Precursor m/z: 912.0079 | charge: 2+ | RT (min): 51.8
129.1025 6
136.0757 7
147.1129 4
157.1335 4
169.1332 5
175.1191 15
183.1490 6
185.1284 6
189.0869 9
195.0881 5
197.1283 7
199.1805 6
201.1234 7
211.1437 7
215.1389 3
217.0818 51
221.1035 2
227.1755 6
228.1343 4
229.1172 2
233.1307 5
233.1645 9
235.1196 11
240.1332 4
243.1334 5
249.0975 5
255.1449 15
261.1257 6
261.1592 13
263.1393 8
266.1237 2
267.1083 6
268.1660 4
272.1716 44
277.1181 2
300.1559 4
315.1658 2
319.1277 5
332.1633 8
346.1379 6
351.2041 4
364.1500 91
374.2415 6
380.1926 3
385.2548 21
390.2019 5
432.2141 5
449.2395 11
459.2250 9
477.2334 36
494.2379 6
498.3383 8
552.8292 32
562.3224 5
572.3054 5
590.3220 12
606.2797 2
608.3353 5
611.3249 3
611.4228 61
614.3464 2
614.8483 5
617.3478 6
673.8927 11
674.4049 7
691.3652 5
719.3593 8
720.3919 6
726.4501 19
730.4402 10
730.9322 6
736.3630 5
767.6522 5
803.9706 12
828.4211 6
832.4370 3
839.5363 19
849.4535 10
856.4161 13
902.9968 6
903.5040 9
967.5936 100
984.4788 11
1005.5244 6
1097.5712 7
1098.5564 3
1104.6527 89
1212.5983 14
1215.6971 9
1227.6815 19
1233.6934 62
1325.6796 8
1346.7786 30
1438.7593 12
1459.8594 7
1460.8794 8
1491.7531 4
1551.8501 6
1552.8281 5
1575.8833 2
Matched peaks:
175.12,y1+ +R
272.17,y2+ +P
385.25,y3+ +I
498.34,y4+ +I
611.42,y5+ +L
726.45,y6+ +D
839.54,y7+ +I
967.59,y9+ +GA
1104.65,y10+ +H
552.83,y10++
1233.69,y11+ +E
617.35,y11++
1346.78,y12+ +L
673.89,y12++
1459.86,y13+ +L
730.44,y13++
803.97,y14++ +F
217.08,b2+ +SE
364.15,b3+ +F
477.23,b4+ +L
590.32,b5+ +L
719.36,b6+ +E
856.42,b7+ +H
984.48,b9+ +GA
1097.57,b10+ +I
1212.60,b11+ +D
1325.68,b12+ +L
1438.76,b13+ +I
1551.85,b14+ +I
255.14,y2-NH3+
1215.70,y11-H2O+
346.14,b3-H2O+
459.23,b4-H2O+
572.31,b5-H2O+
189.09,a2+
449.24,a4+
562.32,a5+
691.37,a6+
828.42,a7+
903.00,precursor-H2O++
157.13,internal AI-CO
183.15,internal IP-CO
185.13,internal AI
195.09,internal HG
199.18,internal LL-CO
201.12,internal ID-CO
211.14,internal IP
215.14,internal LE-CO
227.18,internal LL
229.12,internal ID
233.16,internal FL-CO
243.13,internal LE
249.10,internal EH-H2O
261.16,internal FL
266.12,internal HGA
267.11,internal EH
277.12,internal EF
300.16,internal AID
374.24,internal FLL
380.19,internal LEH
390.20,internal EFL
903.50,precursor-H2O++ 13C
Rank 1: SEFLLEHGAIDLIIPR
Confidence: very strong
Not ruled out: none in contention
Elemental formula: C84H135N21O24; Matched intensity: 83%; Backbone bonds with an ion: 13 of 15; Observed mass: 1822.001 Da

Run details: Digestion of the proteins employed trypsin. Spectra from Q Exactive.